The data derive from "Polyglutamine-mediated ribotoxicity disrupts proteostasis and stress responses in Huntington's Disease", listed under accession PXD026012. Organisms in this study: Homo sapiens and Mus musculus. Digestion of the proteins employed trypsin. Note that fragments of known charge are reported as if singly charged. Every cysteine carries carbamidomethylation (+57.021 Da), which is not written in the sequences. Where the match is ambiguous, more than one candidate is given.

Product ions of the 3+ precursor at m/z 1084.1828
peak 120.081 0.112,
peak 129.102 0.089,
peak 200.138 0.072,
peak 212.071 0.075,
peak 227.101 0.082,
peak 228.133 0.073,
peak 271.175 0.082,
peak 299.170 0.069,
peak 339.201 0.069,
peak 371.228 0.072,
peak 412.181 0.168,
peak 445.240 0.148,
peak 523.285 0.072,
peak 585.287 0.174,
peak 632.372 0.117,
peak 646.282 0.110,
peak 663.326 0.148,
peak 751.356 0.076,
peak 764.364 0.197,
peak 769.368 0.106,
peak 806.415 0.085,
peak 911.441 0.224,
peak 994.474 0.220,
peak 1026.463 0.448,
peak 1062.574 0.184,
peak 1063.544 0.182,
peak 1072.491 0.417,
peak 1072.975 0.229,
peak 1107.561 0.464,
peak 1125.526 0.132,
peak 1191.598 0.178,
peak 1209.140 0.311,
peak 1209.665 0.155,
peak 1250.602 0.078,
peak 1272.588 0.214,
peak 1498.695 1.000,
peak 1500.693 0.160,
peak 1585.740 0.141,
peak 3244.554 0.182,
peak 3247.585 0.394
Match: QVVEEPSPQLPADQFSPEFVDFTSQCLR
Assignment confidence: 0.90
Lower-ranked matches: -
Modified residues: only the fixed ones
Formula: C144H216N36O48S
Error: -0.7 ppm
Bond coverage: 13 of 27
Taxon: Mus musculus
Stretches of unproven order: Q1-V2, V3-E5, P6-S7, P8-Q9, P11-F15, P17-E18, S24-R28
Peak identities: {"imm(F)": 120.081, "a2": 200.138, "int EP": 227.101, "b2": 228.133, "y2-NH3": 271.175, "int PQL": 339.201, "int PADQ": 412.181, "int PSPQL": 523.285, "b5": 585.287, "int PADQFS": 646.282, "y5": 663.326, "b7-H2O": 751.356, "y6": 764.364, "b7": 769.368, "y7": 911.441, "b9": 994.474, "y8": 1026.463, "y18 2+": 1072.491, "b10": 1107.561, "y9": 1125.526, "y10": 1272.588, "y12": 1498.695, "y13": 1585.740}